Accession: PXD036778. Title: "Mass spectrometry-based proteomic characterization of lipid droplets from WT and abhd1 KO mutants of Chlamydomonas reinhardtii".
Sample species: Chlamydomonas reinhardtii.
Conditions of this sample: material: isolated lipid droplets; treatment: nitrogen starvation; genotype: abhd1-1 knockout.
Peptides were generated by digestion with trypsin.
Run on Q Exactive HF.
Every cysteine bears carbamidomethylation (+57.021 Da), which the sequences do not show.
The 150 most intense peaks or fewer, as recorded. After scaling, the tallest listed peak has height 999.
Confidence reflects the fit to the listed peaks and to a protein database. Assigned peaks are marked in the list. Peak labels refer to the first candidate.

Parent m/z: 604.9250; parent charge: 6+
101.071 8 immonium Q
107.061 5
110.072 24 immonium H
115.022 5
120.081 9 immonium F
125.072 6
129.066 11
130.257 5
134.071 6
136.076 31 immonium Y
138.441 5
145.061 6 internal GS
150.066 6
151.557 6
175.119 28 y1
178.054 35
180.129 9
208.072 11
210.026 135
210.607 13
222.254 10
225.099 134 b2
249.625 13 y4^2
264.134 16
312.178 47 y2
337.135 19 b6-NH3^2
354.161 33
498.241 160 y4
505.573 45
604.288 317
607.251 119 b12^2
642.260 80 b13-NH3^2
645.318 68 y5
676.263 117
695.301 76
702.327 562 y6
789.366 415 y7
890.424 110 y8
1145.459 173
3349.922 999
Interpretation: SHQSSYGQHGSGSSQSSGYGQHGSSSGQTSGFGQ[Deamidated]HR
ID confidence: 85%
Alternatives: something else (15%)
Modifications: deamidation on Q34; Chemical formula: C145H210N52O59; Calculated mass: 3623.5031 Da; Explained intensity: 47%; Backbone bonds with an ion: 9 of 35; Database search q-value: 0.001; Protein: Filaggrin-2 (FLG2, Q5D862); Protein's organism: Homo sapiens; Residues whose order the peaks leave open: S1-H2, Q3-G12, S13-Q28, G33-Q34